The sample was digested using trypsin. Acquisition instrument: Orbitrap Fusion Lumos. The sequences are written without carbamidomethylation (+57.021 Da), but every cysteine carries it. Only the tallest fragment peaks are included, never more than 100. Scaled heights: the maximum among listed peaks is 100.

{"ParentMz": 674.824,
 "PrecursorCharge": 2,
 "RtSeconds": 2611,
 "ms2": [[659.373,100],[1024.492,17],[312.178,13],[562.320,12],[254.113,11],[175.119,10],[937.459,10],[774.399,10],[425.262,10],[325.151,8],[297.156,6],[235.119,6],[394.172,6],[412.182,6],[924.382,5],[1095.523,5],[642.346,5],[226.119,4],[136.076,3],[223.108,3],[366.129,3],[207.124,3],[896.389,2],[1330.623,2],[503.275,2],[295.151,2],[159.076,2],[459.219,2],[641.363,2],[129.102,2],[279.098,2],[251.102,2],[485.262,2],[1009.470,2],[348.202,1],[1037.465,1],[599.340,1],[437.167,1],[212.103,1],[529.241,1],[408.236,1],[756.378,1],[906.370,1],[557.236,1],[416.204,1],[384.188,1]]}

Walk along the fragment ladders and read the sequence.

Charge 2+ and m/z 674.824 put the neutral mass of the precursor at 1347.633 Da.

y ions read from the C-terminal end; the starting point is water plus a proton (19.018):
y1 175.119: +156.101 = R
y2 312.178: +137.059 = H
y3 425.262: +113.084 = L/I
y4 562.320: +137.058 = H
y5 659.373: +97.053 = P
y6 774.399: +115.026 = D
y7 937.459: +163.060 = Y
y8 1024.492: +87.033 = S
y9 1095.523: +71.031 = A
Final y -> MH+: 253.12 = an open gap

The b ions, taken from the N-terminus, build up from a proton (1.007):
b? 254.113: +253.106 = an open gap
b? 325.151: +71.038 = A
b? 412.182: +87.031 = S
b? 924.382: +512.200 = an open gap
b? 1037.465: +113.083 = L/I
Beyond the last b ion, up to the whole peptide (MH+, less water): 293.17 = a gap, perhaps H + R

Together the steps give [253.106 Da]ASYDPHLHR, with each open stretch written as its mass. Read L as L or I.

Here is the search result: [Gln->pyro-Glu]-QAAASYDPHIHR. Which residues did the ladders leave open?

253.106: [Gln->pyro-Glu]-QAA, 253.106 by calculation
The peptide's calculated mass is 1347.632 Da.

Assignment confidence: 99%
Explained peaks:
imm Y 136.08
AS internal 159.08
y1 175.12
PH-28 internal 207.12
SY-28 internal 223.11
a3 226.12
PH internal 235.12
SY internal 251.10
b3 254.11
YD internal 279.10
y2-17 295.15
a4 297.16
y2 312.18
b4 325.15
PHI internal 348.20
SYD internal 366.13
a5 384.19
b5-18 394.17
y3-17 408.24
b5 412.18
y3 425.26
ASYD internal 437.17
PHIH internal 485.26
b6-18 557.24
y4 562.32
y5-17 642.35
y5 659.37
y6 774.40
a9 896.39
b9-18 906.37
b9 924.38
y7 937.46
a10 1009.47
y8 1024.49
b10 1037.47
y9 1095.52